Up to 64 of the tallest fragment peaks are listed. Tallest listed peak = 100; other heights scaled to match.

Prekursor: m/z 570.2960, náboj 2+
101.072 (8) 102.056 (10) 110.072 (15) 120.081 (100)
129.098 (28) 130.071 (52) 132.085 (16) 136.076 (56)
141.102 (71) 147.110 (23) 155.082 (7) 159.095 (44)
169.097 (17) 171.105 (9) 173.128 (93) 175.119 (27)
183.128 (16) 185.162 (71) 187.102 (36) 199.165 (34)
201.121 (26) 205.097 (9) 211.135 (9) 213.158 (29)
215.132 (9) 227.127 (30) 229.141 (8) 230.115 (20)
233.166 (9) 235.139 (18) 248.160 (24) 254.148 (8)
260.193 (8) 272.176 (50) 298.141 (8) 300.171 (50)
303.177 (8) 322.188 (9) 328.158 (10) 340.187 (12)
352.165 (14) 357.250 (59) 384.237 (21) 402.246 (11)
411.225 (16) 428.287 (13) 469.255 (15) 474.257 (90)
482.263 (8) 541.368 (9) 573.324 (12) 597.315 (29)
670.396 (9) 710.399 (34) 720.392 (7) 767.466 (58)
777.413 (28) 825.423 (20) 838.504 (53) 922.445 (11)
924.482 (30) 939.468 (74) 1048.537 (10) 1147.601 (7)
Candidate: SLNDLQFFR (prob. 0.99)
Mods: none | Chemical formula: C52H78N14O15 | Calculated mass: 1138.5771 Da | Matched intensity: 26% | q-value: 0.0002 | From protein: Zinc-alpha-2-glycoprotein (AZGP1, P25311) | Protein positions: 52-60 | Taxon: Homo sapiens | Precursor neutral mass: 1138.577 Da
Identified fragments:
101.072 (8)[immonium Q] 102.056 (10)[none] 110.072 (15)[none] 120.081 (100)[immonium F]
129.098 (28)[none] 130.071 (52)[none] 132.085 (16)[none] 136.076 (56)[none]
141.102 (71)[none] 147.110 (23)[none] 155.082 (7)[none] 159.095 (44)[none]
169.097 (17)[none] 171.105 (9)[none] 173.128 (93)[a2] 175.119 (27)[y1]
183.128 (16)[none] 185.162 (71)[none] 187.102 (36)[none] 199.165 (34)[none]
201.121 (26)[b2] 205.097 (9)[none] 211.135 (9)[none] 213.158 (29)[none]
215.132 (9)[none] 227.127 (30)[none] 229.141 (8)[none] 230.115 (20)[none]
233.166 (9)[none] 235.139 (18)[none] 248.160 (24)[none] 254.148 (8)[none]
260.193 (8)[none] 272.176 (50)[none] 298.141 (8)[b3-17] 300.171 (50)[none]
303.177 (8)[none] 322.188 (9)[y2] 328.158 (10)[none] 340.187 (12)[none]
352.165 (14)[none] 357.250 (59)[none] 384.237 (21)[none] 402.246 (11)[none]
411.225 (16)[none] 428.287 (13)[none] 469.255 (15)[y3] 474.257 (90)[none]
482.263 (8)[none] 541.368 (9)[none] 573.324 (12)[none] 597.315 (29)[y4]
670.396 (9)[none] 710.399 (34)[y5] 720.392 (7)[none] 767.466 (58)[none]
777.413 (28)[none] 825.423 (20)[y6] 838.504 (53)[none] 922.445 (11)[y7-17]
924.482 (30)[none] 939.468 (74)[y7] 1048.537 (10)[none] 1147.601 (7)[none]

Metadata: Taxonomy: Homo sapiens. Sample details: material: saliva. The proteins were cleaved with trypsin. The data come from Q Exactive.